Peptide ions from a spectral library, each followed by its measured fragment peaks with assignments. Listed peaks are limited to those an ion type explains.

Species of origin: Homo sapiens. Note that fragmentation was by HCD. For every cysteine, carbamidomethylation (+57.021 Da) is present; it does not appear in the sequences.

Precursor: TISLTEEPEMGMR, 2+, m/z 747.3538
173.129 40 int IS-CO
175.119 17 y1+
187.144 100 a2+
197.129 4 b2-H2O+
201.124 17 int IS
213.088 10 int TE-H2O
215.140 37 b2+
231.098 4 int TE
284.161 33 b3-H2O+
302.171 15 b3+
363.180 4 y3+
494.224 17 y4+
720.318 81 y6+
849.359 16 y7+
978.411 20 y8+
1079.447 39 y9+
1192.536 5 y10+
1279.561 31 y11+
Reliability: confident, 99%

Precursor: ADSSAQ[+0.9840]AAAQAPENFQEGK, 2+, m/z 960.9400
204.136 9 y2+
258.110 4 int QE
272.126 12 int AQ[+0.9840]A
333.181 4 y3+
341.148 4 int PEN
343.127 5 b4-H2O+
412.185 5 int APEN
414.163 4 b5-H2O+
444.210 4 y4-NH3+
461.239 10 y4+
543.207 4 b6-H2O+
561.219 10 b6+
608.309 11 y5+
614.247 12 b7-H2O+
632.258 16 b7+
685.283 15 b8-H2O+
703.295 23 b8+
722.350 12 y6+
745.318 4 int PENFQE
774.331 14 b9+
884.378 4 b10-H2O+
902.400 8 b10+
931.423 3 y8-NH3+
948.449 100 y8+
973.427 11 b11+
1002.456 5 y9-NH3+
1019.487 59 y9+
1130.515 22 y10-NH3+
1147.542 20 y10+
1218.589 33 y11+
1289.629 32 y12+
1360.651 16 y13+
1489.706 4 y14+
Reliability: confident, 99%